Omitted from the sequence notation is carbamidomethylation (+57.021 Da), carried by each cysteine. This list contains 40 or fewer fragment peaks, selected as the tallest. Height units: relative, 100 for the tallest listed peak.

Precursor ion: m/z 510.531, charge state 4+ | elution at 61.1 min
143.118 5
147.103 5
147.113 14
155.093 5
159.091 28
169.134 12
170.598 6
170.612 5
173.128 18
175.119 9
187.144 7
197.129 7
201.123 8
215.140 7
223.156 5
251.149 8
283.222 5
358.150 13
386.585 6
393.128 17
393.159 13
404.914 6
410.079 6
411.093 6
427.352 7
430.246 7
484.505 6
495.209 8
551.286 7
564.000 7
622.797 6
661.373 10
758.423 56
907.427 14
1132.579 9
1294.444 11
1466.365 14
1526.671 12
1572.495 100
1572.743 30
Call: HGYHNPVLLLHPLGGWTK
Confidence: fairly confident, 90%
Mods: none
Elemental formula: C97H143N27O22
Backbone bonds with an ion: 5 of 17
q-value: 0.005
Order taken from the database: H1-Y3, N5-H11, L13-T17
Fragment ions: y1 (147.113), W immonium (159.091), b3 (358.150), b4 (495.209), y6 (661.373), y7 (758.423)

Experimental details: The sample was sourced from Schistosoma mansoni. Sample details: material: esophageal fragment; time: adult, 45 days after mouse infection. The digest was prepared with trypsin.